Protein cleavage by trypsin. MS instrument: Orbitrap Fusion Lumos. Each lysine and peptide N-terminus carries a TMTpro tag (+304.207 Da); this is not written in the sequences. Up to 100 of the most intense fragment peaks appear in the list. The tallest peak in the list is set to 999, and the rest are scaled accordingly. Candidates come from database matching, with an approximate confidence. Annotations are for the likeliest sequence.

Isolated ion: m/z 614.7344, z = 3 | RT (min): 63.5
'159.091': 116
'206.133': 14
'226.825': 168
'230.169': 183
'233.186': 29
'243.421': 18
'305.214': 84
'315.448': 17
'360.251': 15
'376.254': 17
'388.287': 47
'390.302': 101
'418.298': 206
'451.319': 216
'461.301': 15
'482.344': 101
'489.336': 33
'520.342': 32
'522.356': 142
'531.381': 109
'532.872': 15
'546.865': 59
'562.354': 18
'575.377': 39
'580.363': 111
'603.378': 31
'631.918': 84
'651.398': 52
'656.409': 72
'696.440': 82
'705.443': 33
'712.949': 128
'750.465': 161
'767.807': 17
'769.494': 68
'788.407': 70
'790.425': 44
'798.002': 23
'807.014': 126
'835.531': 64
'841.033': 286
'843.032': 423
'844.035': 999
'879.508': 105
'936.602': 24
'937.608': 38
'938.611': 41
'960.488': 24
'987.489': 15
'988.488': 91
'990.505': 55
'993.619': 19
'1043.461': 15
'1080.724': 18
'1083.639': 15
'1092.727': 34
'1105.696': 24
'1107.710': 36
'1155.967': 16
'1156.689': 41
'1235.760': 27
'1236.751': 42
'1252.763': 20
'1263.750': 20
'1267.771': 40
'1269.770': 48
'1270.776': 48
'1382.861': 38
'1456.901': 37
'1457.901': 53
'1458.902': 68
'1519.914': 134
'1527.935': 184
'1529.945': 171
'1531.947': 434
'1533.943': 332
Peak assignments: 451.319 (y1) | 418.298 (b1) | 750.465 (y4) | 712.949 (y7++) | 580.363 (y2) | 531.381 (b2) | 879.508 (y5) | 482.344 (b3++) | 390.302 (a1) | 631.918 (b6++) | 305.214 (tag ion) | 696.440 (b7++) | 656.409 (y6++) | 546.865 (b4++) | 575.377 (b5++) | 1092.727 (b4) | 562.354 (y2-H2O)
Peptide matches:
* ILKEGIEK: 99%
PTMs: only the fixed ones
Share of listed intensity explained: 25%
Bonds covered: 7 of 7
Stretches of unproven order: none